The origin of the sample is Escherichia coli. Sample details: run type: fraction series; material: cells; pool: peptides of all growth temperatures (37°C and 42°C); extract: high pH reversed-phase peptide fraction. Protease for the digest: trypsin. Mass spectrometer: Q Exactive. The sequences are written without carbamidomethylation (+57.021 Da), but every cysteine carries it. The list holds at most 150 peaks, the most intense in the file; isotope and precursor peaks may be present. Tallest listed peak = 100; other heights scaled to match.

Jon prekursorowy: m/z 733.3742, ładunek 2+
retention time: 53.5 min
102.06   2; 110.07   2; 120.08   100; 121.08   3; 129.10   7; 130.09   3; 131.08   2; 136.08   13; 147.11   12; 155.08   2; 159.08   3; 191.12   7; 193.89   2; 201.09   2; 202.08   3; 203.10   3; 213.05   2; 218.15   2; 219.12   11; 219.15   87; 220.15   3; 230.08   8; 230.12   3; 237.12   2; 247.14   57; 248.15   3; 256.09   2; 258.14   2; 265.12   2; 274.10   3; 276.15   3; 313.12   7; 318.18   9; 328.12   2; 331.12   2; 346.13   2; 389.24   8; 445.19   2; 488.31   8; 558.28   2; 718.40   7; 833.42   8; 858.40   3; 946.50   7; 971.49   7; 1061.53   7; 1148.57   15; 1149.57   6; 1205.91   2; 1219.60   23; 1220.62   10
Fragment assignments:
imm E: 102.06
imm F: 120.08
imm F 13C: 121.08
y(1)-H2O: 129.10
y(1)-NH3: 130.09
int(AS-CO): 131.08
y(1): 147.11
int(AS): 159.08
a(2): 219.15
a(2) 13C: 220.15
b(2): 247.14
b(2) 13C: 248.15
int(ASD-H2O): 256.09
y(2)-H2O: 258.14
int(ASD): 274.10
y(2): 276.15
b(3): 318.18
int(DTE): 346.13
y(3): 389.24
y(4): 488.31
y(6): 718.40
y(7): 833.42
y(8): 946.50
y(9): 1061.53
y(10): 1148.57
y(10) 13C: 1149.57
y(11): 1219.60
Peptide: VFASDIDTEVLEK
Posterior probability: 0.99
Mods: none | Elemental formula: C65H104N14O24 | Calculated mass: 1464.7348 Da | Error: -0.6 ppm | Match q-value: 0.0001 | Protein match: Chemotaxis protein methyltransferase (cheR, P07364) | Protein positions: 150-162 | Taxon: Escherichia coli | Precursor neutral mass: 1464.734 Da